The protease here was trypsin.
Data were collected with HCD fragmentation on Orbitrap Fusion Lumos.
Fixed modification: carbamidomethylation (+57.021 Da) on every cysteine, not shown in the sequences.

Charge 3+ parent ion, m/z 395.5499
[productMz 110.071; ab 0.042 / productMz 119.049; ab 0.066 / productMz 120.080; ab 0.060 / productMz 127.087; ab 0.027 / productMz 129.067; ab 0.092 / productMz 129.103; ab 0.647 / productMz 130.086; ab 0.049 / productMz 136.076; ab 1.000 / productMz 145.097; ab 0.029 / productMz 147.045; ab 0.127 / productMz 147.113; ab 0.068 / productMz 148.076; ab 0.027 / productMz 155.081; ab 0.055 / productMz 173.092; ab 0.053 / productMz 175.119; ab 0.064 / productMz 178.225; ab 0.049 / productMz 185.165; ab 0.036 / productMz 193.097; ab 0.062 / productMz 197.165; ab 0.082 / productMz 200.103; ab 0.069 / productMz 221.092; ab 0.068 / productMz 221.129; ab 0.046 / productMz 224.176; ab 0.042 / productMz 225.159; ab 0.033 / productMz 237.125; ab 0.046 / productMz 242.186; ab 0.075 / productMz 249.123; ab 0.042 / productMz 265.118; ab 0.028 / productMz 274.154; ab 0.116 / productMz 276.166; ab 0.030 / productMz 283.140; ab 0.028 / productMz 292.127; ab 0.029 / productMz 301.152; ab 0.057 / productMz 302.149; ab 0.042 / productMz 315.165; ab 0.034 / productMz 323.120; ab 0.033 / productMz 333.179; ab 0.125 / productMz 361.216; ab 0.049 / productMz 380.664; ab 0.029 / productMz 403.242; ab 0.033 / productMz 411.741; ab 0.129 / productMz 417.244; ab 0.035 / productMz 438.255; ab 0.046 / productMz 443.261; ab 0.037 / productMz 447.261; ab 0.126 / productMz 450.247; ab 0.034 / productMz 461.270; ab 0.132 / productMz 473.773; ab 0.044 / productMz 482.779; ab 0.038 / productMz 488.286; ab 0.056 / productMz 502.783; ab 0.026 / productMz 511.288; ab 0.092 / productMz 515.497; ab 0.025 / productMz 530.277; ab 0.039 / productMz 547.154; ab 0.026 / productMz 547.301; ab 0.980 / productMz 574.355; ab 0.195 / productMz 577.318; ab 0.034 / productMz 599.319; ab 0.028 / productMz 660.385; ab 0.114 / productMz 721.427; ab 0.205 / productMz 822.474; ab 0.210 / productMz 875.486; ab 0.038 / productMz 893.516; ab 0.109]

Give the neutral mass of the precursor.
The neutral mass is 1183.628 Da, from (m/z − 1.00728) × 3.

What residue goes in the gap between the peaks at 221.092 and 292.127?
The difference is 71.035, which corresponds to alanine (A), residue mass 71.037.

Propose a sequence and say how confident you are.
YGAATFIKGEK (99%)

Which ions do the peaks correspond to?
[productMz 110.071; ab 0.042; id ? / productMz 119.049; ab 0.066; id ? / productMz 120.080; ab 0.060; id immonium F / productMz 127.087; ab 0.027; id ? / productMz 129.067; ab 0.092; id int GA / productMz 129.103; ab 0.647; id y1-H2O / productMz 130.086; ab 0.049; id y1-NH3 / productMz 136.076; ab 1.000; id immonium Y / productMz 145.097; ab 0.029; id int AT-CO / productMz 147.045; ab 0.127; id ? / productMz 147.113; ab 0.068; id y1 / productMz 148.076; ab 0.027; id ? / productMz 155.081; ab 0.055; id int AT-H2O / productMz 173.092; ab 0.053; id int AT / productMz 175.119; ab 0.064; id ? / productMz 178.225; ab 0.049; id ? / productMz 185.165; ab 0.036; id ? / productMz 193.097; ab 0.062; id a2 / productMz 197.165; ab 0.082; id ? / productMz 200.103; ab 0.069; id int GAA / productMz 221.092; ab 0.068; id b2 / productMz 221.129; ab 0.046; id int TF-CO / productMz 224.176; ab 0.042; id ? / productMz 225.159; ab 0.033; id ? / productMz 237.125; ab 0.046; id ? / productMz 242.186; ab 0.075; id int IK / productMz 249.123; ab 0.042; id int TF / productMz 265.118; ab 0.028; id ? / productMz 274.154; ab 0.116; id ? / productMz 276.166; ab 0.030; id ? / productMz 283.140; ab 0.028; id ? / productMz 292.127; ab 0.029; id b3 / productMz 301.152; ab 0.057; id int GAAT / productMz 302.149; ab 0.042; id ? / productMz 315.165; ab 0.034; id y3-H2O / productMz 323.120; ab 0.033; id ? / productMz 333.179; ab 0.125; id y3 / productMz 361.216; ab 0.049; id y6++ / productMz 380.664; ab 0.029; id ? / productMz 403.242; ab 0.033; id ? / productMz 411.741; ab 0.129; id y7++ / productMz 417.244; ab 0.035; id ? / productMz 438.255; ab 0.046; id y8-H2O++ / productMz 443.261; ab 0.037; id y4-H2O / productMz 447.261; ab 0.126; id y8++ / productMz 450.247; ab 0.034; id ? / productMz 461.270; ab 0.132; id y4 / productMz 473.773; ab 0.044; id y9-H2O++ / productMz 482.779; ab 0.038; id y9++ / productMz 488.286; ab 0.056; id ? / productMz 502.783; ab 0.026; id y10-NH3++ / productMz 511.288; ab 0.092; id y10++ / productMz 515.497; ab 0.025; id ? / productMz 530.277; ab 0.039; id ? / productMz 547.154; ab 0.026; id ? / productMz 547.301; ab 0.980; id ? / productMz 574.355; ab 0.195; id y5 / productMz 577.318; ab 0.034; id ? / productMz 599.319; ab 0.028; id ? / productMz 660.385; ab 0.114; id ? / productMz 721.427; ab 0.205; id y6 / productMz 822.474; ab 0.210; id y7 / productMz 875.486; ab 0.038; id y8-H2O / productMz 893.516; ab 0.109; id y8]

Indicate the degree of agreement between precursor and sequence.
Theoretical m/z 395.5485; mass error +3.5 ppm.

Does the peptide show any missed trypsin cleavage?
Missed after K8; count 1.